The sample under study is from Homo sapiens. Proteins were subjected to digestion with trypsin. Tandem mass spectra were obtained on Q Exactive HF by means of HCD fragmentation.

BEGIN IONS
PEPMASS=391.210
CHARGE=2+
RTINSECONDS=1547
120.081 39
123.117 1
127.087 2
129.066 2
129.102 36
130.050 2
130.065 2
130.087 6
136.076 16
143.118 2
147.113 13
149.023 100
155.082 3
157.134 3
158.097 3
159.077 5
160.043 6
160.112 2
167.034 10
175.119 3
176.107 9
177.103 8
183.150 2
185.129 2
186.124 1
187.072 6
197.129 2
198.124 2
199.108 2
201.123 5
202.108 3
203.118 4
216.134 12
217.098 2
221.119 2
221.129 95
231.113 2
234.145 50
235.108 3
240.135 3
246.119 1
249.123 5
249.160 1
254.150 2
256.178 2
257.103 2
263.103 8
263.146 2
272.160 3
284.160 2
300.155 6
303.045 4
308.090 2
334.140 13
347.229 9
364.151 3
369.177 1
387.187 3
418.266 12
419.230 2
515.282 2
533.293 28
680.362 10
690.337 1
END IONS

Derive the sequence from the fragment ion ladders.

The 2+ precursor at m/z 391.210 corresponds to a neutral mass of 780.405 Da.

For the y series, read from the C-terminus and start from water plus a proton (19.018):
y1 147.113: +128.095 = K
y2 234.145: +87.032 = S
y3 347.229: +113.084 = L/I
y4 418.266: +71.037 = A
y5 533.293: +115.027 = D
y6 680.362: +147.069 = F
From the last y ion to the whole peptide (MH+): 101.05 = T

b ladder from the N-terminus, baseline proton = 1.007:
b2 249.123: +248.116 = a gap, perhaps F + T
b3 364.151: +115.028 = D

TFDAISK matches; calculated mass 780.402 Da. Note that the steps do not separate L from I.

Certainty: 99%
Ions assigned: 120.08 is imm F, 129.10 is y1-H2O, 130.09 is y1-NH3, 147.11 is y1, 157.13 is int AI-CO, 159.08 is int DA-CO, 185.13 is int AI, 187.07 is int DA, 201.12 is y4-NH3²⁺, 216.13 is y2-H2O, 221.13 is a2, 231.11 is b2-H2O, 234.15 is y2, 235.11 is int FD-CO, 249.12 is b2, 254.15 is int AIS-H2O, 263.10 is int FD, 272.16 is int AIS, 300.16 is int DAI, 334.14 is int FDA, 347.23 is y3, 364.15 is b3, 387.19 is int DAIS, 418.27 is y4, 515.28 is y5-H2O, 533.29 is y5, 680.36 is y6